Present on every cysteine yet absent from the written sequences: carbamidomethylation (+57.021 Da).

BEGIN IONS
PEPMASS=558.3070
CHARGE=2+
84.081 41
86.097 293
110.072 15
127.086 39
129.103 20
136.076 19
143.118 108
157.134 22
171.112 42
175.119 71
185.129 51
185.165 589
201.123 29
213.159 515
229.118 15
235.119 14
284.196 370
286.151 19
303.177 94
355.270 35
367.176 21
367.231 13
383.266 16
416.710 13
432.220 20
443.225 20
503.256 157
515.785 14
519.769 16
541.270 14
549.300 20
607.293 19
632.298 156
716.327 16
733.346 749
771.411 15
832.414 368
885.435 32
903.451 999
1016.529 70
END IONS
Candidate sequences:
* VLAVTEAEQR (firm, 99%)
Modified residues: none
Monoisotopic mass: 1114.5982 Da
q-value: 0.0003
Peak annotations:
* 86.097 = L/I immonium
* 143.118 = int. AV-CO
* 157.134 = int. LA-CO
* 171.112 = int. AV
* 175.119 = y1
* 185.129 = int. LA
* 185.165 = a2
* 201.123 = int. VT
* 213.159 = b2
* 284.196 = b3
* 286.151 = y2-NH3
* 303.177 = y2
* 355.270 = a4
* 367.176 = y6++
* 383.266 = b4
* 416.710 = y7++
* 432.220 = y3
* 443.225 = y8-H2O++
* 503.256 = y4
* 549.300 = p-H2O++
* 632.298 = y5
* 733.346 = y6
* 832.414 = y7
* 885.435 = y8-H2O
* 903.451 = y8
* 1016.529 = y9

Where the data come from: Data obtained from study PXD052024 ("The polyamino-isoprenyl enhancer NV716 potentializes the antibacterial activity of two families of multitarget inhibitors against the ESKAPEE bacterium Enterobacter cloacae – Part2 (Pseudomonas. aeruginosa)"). Organism(s): Pseudomonas aeruginosa BWHPSA046. The sample: strain: PAO1; material: total cell lysate; extract: streptavidin enrichment of desthiobiotin-clicked proteins. Cleavage enzyme: trypsin. The mass spectrometer was Q Exactive Plus. Charge deconvolution was applied to those fragments whose charge was readable.